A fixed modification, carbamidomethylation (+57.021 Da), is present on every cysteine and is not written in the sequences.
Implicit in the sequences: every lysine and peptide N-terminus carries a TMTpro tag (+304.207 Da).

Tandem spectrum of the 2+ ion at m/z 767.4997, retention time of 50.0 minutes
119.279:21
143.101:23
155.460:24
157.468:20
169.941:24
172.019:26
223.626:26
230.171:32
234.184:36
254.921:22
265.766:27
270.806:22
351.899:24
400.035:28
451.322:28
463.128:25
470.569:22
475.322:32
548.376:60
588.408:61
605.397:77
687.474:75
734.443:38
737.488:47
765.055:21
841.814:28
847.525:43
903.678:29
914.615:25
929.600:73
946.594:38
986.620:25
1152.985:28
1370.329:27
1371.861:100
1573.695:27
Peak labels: 451.322 is y(1) +K; 548.376 is y(2) +P; 605.397 is y(3) +G; 734.443 is y(4) +E; 847.525 is y(5) +L; 946.594 is y(6) +V; 475.322 is b(2) +GL; 588.408 is b(3) +L; 687.474 is b(4) +V; 929.600 is b(6) +LE; 986.620 is b(7) +G
Top candidate: GLLVLEGPK
Conf.: 0.99
Formula: C59[13C]14H126N12[15N]4O18 | Calculated monoisotopic mass: 1532.9787 Da | Precursor error: +4.0 ppm | Share of listed intensity explained: 43% | Backbone bonds with an ion: 7 of 8 | Protein: Cytochrome P450 4B1 (Cyp4b1, Q64462) | Protein positions: 125-133 | Precursor neutral mass: 1532.985 Da

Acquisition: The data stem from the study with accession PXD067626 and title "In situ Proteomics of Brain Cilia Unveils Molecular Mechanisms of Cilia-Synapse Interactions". The material is from Mus musculus. Conditions of this sample: extract: streptavidin-enriched biotinylated proteins; fraction: fraction 6. Protease used: trypsin. Fragmentation used: HCD.